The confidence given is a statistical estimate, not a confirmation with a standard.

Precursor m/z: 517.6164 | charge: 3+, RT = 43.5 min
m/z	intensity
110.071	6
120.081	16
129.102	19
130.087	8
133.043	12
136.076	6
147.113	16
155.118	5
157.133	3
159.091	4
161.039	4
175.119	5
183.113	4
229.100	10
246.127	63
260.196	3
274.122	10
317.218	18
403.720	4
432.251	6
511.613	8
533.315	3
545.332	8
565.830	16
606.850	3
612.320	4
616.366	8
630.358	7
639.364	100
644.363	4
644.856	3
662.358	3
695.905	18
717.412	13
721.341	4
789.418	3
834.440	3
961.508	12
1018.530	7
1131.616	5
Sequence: C[Carbamidomethyl]LFSRGITALDGLK [99%]
Molecular formula: C68H115N19O20S
Calculated mass: 1549.8286 Da
Intensity explained: 78%
Measured neutral mass: 1549.827 Da
Stretches of unproven order: S4-G6
Fragment assignments:
mz,ion
639.364,y(12)(2+)
246.127,a(2)
129.102,y(1)-18
695.905,y(13)(2+)
317.218,y(3)
147.113,y(1)
565.830,y(11)(2+)
120.081,immonium F
717.412,y(7)
133.043,a(1)
274.122,b(2)
130.087,y(1)-17
616.366,y(6)
511.613,parent-18(3+)
545.332,y(5)
630.358,y(12)-18(2+)
432.251,y(4)
721.341,b(6)
260.196,y(2)

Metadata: Sample conditions: run type: standard. Which fragmentation method? HCD. Material: synthetic peptides.